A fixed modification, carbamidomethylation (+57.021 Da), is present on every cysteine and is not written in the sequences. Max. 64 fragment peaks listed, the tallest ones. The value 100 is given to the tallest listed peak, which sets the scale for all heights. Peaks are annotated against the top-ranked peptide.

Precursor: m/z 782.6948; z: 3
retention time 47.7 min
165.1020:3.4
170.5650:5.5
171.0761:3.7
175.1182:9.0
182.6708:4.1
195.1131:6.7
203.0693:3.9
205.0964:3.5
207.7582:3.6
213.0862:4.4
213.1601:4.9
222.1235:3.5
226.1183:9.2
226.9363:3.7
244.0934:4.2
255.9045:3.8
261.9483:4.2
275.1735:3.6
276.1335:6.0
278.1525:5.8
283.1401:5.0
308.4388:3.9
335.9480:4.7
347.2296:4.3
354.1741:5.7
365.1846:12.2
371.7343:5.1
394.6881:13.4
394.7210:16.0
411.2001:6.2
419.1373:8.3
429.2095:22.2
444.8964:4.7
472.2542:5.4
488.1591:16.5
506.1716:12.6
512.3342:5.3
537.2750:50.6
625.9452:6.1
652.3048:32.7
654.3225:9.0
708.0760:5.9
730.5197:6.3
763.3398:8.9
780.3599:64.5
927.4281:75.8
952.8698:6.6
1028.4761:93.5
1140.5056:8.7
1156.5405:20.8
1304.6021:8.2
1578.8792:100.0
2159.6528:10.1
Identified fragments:
| m/z | ion |
|---|---|
| 175.1182 | y1 |
| 205.0964 | GF internal |
| 226.1183 | QP internal |
| 244.0934 | QD internal |
| 276.1335 | FQ internal |
| 283.1401 | b3-18 |
| 354.1741 | QPQ internal |
| 411.2001 | b4-18 |
| 429.2095 | b4 |
| 537.2750 | y5 |
| 652.3048 | y6 |
| 654.3225 | b6 |
| 763.3398 | y7-17 |
| 780.3599 | y7 |
| 927.4281 | y8 |
| 1028.4761 | y9 |
| 1156.5405 | y10 |
Putative peptide: DGKQPQSSTNFQTFQDSGFAR - 0.90
Error: -2.0 ppm; Cleavages seen: 9 of 20; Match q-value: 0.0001; Precursor neutral mass: 2345.063 Da; Order taken from the database: D1-Q4, P5-Q6, S7-F11, S17-A20

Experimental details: The sample is from Schistosoma mansoni. Experimental condition: material: esophageal fragment of adult worm; time: adult, 45 days after mouse infection. Peptides were generated by digestion with trypsin. The measurements were made on Q Exactive HF.